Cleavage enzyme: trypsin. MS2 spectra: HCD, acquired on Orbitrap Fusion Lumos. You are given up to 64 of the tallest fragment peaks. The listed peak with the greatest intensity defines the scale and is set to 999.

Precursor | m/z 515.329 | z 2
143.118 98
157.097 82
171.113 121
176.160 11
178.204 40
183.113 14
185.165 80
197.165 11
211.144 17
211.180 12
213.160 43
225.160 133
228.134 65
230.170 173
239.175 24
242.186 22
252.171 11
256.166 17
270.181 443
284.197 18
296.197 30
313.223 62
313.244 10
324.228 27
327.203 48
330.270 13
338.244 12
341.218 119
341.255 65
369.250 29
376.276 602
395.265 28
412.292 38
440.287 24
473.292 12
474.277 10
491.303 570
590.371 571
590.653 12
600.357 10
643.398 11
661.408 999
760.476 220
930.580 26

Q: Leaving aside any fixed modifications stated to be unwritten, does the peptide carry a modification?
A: Yes, it has a TMT 6/10/11-plex tag on K8.

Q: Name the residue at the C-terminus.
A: K (lysine).

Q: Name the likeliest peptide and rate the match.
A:
1) VGLVAVDK(tmt)	0.99

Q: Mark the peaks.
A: 143.118 -> internal GL-CO, 157.097 -> b2, 171.113 -> internal GL, 185.165 -> internal LV-CO, 213.160 -> internal LV, 230.170 -> cleaved tag, 242.186 -> a3, 252.171 -> b3-H2O, 270.181 -> b3, 284.197 -> internal LVA, 341.218 -> internal GLVA, 341.255 -> a4, 369.250 -> b4, 376.276 -> y1, 412.292 -> a5, 440.287 -> b5, 473.292 -> y2-H2O, 474.277 -> y2-NH3, 491.303 -> y2, 590.371 -> y3, 643.398 -> y4-H2O, 661.408 -> y4, 760.476 -> y5, 930.580 -> y7